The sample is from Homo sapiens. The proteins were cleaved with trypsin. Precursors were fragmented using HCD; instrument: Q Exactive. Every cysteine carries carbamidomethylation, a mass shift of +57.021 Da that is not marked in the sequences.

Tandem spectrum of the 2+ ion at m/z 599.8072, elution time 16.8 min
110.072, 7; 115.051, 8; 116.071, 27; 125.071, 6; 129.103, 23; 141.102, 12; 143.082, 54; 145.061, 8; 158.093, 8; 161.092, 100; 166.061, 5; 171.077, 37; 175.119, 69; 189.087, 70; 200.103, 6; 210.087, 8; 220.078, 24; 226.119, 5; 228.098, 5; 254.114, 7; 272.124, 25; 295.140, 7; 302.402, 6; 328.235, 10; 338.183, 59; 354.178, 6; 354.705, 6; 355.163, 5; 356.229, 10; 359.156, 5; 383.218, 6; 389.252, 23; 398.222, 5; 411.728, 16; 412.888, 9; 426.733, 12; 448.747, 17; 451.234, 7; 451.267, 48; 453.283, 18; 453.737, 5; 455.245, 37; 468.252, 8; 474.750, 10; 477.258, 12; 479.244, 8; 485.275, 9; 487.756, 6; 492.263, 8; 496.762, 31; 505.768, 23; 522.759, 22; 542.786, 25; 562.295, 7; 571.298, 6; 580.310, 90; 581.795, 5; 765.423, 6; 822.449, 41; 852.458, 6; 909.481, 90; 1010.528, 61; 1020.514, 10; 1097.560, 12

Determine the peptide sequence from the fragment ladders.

Precursor (2+) at m/z 599.8072: neutral mass 1197.600 Da.

Stepping through the y ions from the C-terminus, beginning from water plus a proton (19.018):
y1 175.119: +156.101 = R
y2 338.183: +163.064 = Y
y3 451.267: +113.084 = L/I
y4 580.310: +129.043 = E
y 822.449: +242.139 = a gap that may be E + L/I, or K + N (this step gives no order)
y 909.481: +87.032 = S
y 1010.528: +101.047 = T
y 1097.560: +87.032 = S
MH+ minus the last y ion: 101.05 = T

Combined: TSTS<242.139>ELYR. These steps give only the mass of each gap. L = Leu or Ile.

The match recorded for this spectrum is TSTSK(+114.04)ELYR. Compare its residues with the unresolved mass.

The gap of 242.139 is K(+114.04), calculated 242.138.
Its calculated mass is 1197.599 Da, and the precursor gives 1197.600.

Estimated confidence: 0.99
Fragment assignments: 175.12 y(1) | 338.18 y(2) | 451.27 y(3) | 580.31 y(4) | 822.45 y(5) | 411.73 y(5)++ | 909.48 y(6) | 455.25 y(6)++ | 1010.53 y(7) | 505.77 y(7)++ | 1097.56 y(8) | 189.09 b(2) | 158.09 y(1)-NH3 | 562.30 y(4)-H2O | 496.76 y(7)-H2O++ | 171.08 b(2)-H2O | 272.12 b(3)-H2O | 359.16 b(4)-H2O | 161.09 a(2) | 485.28 int K(+114.04)EL